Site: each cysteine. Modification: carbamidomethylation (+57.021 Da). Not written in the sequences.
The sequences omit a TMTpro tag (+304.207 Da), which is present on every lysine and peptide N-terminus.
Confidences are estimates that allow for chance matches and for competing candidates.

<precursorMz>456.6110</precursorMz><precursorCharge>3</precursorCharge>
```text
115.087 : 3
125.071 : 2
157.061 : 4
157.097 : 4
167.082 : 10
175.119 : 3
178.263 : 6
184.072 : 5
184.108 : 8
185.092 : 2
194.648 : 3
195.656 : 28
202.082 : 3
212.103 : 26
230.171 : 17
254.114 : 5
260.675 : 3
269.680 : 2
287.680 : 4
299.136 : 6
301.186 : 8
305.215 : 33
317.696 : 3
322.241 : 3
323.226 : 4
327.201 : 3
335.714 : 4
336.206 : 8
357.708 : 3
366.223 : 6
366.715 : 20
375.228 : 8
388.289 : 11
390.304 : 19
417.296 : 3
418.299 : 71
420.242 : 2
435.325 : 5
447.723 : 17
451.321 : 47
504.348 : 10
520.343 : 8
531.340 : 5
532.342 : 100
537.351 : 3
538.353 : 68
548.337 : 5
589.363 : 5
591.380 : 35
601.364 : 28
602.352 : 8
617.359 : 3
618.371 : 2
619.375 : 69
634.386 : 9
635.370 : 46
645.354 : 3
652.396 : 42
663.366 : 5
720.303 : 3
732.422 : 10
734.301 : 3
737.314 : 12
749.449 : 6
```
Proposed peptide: INSPNSK
Chance of being right: 99%
Molecular formula: C47[13C]14H104N12[15N]4O18
Matched intensity: 79%
Cleavages seen: 6 of 6
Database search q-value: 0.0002
Protein match: Trifunctional enzyme subunit alpha, mitochondrial (Hadha, Q8BMS1)
Organism: Mus musculus
Neutral mass: 1366.811 Da
Order taken from the database: none
Ions assigned:
- b2, 532.342
- b1, 418.299
- b3, 619.375
- y2, 538.353
- y1, 451.321
- y3-NH3, 635.370
- y3, 652.396
- a3, 591.380
- tag ion, 305.215
- b3-H2O, 601.364
- internal-PN, 212.103
- y4-NH3^2, 366.715
- a1, 390.304
- a2, 504.348
- y4-NH3, 732.422
- internal-SP-H2O, 167.082
- y3-H2O, 634.386
- y4^2, 375.228
- internal-PN-CO, 184.108
- y2-H2O, 520.343
- b3-NH3, 602.352
- y4, 749.449
- internal-NSP, 299.136
- y4-H2O^2, 366.223
- internal-NS-H2O, 184.072
- internal-SP-CO, 157.097
- y3-H2O^2, 317.696
- y2-H2O^2, 260.675
- internal-NS, 202.082
- internal-SP, 185.092
- y2^2, 269.680

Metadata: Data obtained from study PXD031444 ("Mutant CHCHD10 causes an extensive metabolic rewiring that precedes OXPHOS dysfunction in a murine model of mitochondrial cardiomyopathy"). Organism of origin: Mus musculus. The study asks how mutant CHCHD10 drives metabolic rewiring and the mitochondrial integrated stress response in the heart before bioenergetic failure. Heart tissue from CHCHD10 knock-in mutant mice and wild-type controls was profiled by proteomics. Proteins were proteolysed with trypsin. How were the spectra acquired? On Orbitrap Fusion Lumos, using HCD.